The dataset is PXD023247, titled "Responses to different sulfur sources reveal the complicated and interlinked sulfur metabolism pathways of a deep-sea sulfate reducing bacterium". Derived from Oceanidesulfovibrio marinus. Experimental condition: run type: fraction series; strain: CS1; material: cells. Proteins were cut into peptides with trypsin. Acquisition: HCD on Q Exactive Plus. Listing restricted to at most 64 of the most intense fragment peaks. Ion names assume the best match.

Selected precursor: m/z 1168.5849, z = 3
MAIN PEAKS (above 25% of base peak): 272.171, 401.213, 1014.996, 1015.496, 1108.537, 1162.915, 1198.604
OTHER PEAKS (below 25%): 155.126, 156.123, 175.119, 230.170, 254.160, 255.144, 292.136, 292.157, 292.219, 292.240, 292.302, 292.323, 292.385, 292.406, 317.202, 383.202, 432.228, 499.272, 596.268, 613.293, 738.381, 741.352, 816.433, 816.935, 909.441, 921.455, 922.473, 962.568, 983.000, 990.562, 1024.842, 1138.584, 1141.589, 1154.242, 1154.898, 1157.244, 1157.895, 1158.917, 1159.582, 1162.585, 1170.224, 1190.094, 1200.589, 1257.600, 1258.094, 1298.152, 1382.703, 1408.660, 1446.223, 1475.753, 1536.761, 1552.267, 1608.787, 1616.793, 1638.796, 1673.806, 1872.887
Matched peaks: y1 (175.119), whole tag (230.170), y2-H2O (254.160), y2-NH3 (255.144), y2 (272.171), b1 (317.202), y3-H2O (383.202), y3 (401.213), b2 (432.228), y5-NH3 (596.268), y5 (613.293), b9++ (738.381), y6 (741.352), b10++ (816.433), b10++ isotope (816.935), y8 (909.441), a5 (962.568), b5 (990.562), y20++ (1014.996), y20++ isotope (1015.496), y27+++ (1024.842), y10 (1108.537), p-H2O+++ (1162.585), p-NH3+++ (1162.915), b19-NH3++ (1190.094), b19++ (1198.604), y24++ (1257.600), y24++ isotope (1258.094), b21++ (1298.152), b24++ (1446.223), b9 (1475.753), y27++ (1536.761), b26++ (1552.267), b27++ (1616.793), y19 (1872.887)
Candidate: (tmt)-SDSNK(tmt)PLC(cam)DRPGGGPVGQDAQPAQPDEPR - 90%
Molecular formula: C140[13C]8H237N43[15N]2O51S | Theoretical neutral mass: 3502.7265 Da | Explained intensity: 85% | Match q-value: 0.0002 | Organism: Oceanidesulfovibrio marinus | Residues the ladder does not order: S3-K5, P6-D9, P11-D19, A20-Q21, P22-A23, P25-D26